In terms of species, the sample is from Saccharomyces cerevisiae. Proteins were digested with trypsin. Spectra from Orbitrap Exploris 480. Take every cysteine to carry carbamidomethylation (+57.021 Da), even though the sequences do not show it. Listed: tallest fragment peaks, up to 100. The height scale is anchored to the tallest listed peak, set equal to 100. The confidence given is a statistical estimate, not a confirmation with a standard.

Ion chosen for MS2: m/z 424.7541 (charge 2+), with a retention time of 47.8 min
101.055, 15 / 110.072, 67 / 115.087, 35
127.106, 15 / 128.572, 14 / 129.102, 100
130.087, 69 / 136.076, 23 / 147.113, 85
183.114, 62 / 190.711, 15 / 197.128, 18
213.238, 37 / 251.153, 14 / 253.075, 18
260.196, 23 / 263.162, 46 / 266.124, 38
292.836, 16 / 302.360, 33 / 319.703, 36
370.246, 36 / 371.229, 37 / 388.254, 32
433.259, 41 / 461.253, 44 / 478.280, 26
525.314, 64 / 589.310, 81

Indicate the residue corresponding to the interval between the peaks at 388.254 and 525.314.
The gap comes to 137.060. The residue that fits is histidine (H), residue mass 137.059.

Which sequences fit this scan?
[-17.0265]-QVLHQIK
Posterior probability: 99%

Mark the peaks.
- immonium H, 110.072
- y1-H2O, 129.102
- y1-NH3, 130.087
- y1, 147.113
- a2, 183.114
- y2, 260.196
- y4++, 263.162
- int. HQ, 266.124
- y5++, 319.703
- y3-H2O, 370.246
- y3-NH3, 371.229
- y3, 388.254
- a4, 433.259
- b4, 461.253
- int. VLHQ, 478.280
- y4, 525.314
- b5, 589.310